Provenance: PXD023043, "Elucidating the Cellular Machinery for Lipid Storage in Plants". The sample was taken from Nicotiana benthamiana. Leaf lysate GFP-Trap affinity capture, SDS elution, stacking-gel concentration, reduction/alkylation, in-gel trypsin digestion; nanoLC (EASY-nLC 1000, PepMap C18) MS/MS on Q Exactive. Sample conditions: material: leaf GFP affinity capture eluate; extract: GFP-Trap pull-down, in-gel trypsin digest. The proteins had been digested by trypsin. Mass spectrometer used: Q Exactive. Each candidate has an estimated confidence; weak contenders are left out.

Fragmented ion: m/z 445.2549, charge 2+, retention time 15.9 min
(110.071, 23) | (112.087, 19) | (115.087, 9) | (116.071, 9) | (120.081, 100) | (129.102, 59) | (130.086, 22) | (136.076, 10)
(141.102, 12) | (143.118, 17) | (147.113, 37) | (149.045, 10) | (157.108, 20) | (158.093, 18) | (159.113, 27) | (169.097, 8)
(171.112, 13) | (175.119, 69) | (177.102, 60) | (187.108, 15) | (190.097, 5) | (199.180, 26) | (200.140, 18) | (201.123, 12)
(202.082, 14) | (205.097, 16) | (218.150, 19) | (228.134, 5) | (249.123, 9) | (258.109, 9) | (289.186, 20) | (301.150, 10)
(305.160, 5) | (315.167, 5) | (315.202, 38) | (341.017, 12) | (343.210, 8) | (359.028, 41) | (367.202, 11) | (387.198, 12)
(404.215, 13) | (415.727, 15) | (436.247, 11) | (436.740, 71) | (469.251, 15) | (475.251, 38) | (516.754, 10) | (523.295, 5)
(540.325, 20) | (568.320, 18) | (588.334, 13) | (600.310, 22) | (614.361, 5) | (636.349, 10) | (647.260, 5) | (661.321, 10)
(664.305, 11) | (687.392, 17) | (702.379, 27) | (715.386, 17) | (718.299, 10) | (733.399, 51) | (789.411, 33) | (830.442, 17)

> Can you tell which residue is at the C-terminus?
Arginine, written R.

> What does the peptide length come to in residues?
It has 7 residues.

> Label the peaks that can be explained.
R-17 immonium 112.087
F immonium 120.081
y1-18 157.108
y1-17 158.093
y1 175.119
y2-17 305.160
internal TNV 315.167
y6(2+) 367.202
precursor-18(2+) 436.247
precursor-17(2+) 436.740
b4 469.251
a5 540.325
b5 568.320
y5 636.349
a6 687.392
b6 715.386
y6 733.399

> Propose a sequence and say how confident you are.
RPTNVFR (99%)

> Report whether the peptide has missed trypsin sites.
None.